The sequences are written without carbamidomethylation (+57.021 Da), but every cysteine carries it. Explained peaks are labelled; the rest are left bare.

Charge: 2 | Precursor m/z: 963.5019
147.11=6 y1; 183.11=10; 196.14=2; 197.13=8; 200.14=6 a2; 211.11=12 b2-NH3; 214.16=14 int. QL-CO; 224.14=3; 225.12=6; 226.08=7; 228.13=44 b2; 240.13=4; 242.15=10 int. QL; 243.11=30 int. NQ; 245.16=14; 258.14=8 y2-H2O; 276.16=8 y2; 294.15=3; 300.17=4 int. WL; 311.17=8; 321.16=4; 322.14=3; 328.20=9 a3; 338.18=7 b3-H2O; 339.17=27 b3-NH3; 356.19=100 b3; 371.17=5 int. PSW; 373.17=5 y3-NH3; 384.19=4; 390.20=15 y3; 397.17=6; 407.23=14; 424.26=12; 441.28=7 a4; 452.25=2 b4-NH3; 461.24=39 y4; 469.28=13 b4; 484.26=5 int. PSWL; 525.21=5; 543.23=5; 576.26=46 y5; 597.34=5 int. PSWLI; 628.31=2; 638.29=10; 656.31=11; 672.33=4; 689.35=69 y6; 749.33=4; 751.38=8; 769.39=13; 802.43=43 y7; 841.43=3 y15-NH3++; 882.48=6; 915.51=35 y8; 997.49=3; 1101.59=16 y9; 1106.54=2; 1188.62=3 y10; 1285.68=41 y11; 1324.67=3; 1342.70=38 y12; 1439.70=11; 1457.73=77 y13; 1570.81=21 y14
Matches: {"LNQLN[+0.9840]GPSWLILDANEK": 0.99}
Error: -0.1 ppm
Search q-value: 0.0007
From protein: Amine oxidase domain-containing protein (BJF96_g5050, A0A2J8ECS8)
Protein positions: 24-40
Observed mass: 1924.989 Da
Order not shown by the fragments: L1-N2

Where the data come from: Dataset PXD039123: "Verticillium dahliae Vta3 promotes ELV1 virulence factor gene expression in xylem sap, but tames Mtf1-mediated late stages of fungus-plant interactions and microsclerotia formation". The material is from Verticillium dahliae JR2. Conditions of this sample: strain: JR2; material: mycelium; medium: potato dextrose medium; time: 5 days growth; extract: GFP-Trap pull-down eluate. The sample was digested using trypsin. These spectra were measured on Q Exactive HF. Fragment peaks have been charge-reduced to 1+ wherever their charge could be determined.